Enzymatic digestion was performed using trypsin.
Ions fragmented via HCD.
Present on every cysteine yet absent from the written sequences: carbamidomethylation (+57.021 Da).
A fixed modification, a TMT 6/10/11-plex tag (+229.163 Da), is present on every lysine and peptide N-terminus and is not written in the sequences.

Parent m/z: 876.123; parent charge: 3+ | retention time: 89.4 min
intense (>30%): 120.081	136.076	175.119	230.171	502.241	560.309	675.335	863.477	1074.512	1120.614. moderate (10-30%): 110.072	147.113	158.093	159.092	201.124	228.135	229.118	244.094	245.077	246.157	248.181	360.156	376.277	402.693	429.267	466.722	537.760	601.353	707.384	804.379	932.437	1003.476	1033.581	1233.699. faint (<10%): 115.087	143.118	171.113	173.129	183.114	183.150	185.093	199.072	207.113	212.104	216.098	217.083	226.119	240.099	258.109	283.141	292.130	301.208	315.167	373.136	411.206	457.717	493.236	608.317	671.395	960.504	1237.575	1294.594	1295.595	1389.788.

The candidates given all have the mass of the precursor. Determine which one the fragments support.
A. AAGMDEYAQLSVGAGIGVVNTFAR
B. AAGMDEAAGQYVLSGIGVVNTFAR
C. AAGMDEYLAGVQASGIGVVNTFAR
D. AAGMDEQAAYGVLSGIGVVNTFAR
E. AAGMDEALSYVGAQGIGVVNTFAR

D
The b and y ion matches total 11 for A, 15 for B, 12 for C, 19 for D and 11 for E.

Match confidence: 99%
Peak identities: 175.12 -> y1; 246.16 -> y2; 608.32 -> y5; 707.38 -> y6; 863.48 -> y8; 1033.58 -> y10; 1120.61 -> y11; 1233.70 -> y12; 1389.79 -> y14; 301.21 -> b1; 429.27 -> b3; 560.31 -> b4; 675.34 -> b5; 804.38 -> b6; 932.44 -> b7; 1003.48 -> b8; 1074.51 -> b9; 1237.58 -> b10; 1294.59 -> b11; 158.09 -> y1-NH3; 143.12 -> int GI-CO; 171.11 -> int GI; 173.13 -> int LS-CO; 183.11 -> int LS-H2O; 201.12 -> int LS; 216.10 -> int NT; 217.08 -> int DE-CO; 228.14 -> int GIG; 240.10 -> int EQ-H2O; 245.08 -> int DE; 258.11 -> int EQ; 292.13 -> int AYG; 315.17 -> int VNT; 373.14 -> int DEQ; 120.08 -> imm F; 136.08 -> imm Y; 230.17 -> tag ion; 1295.60 -> b11 isotope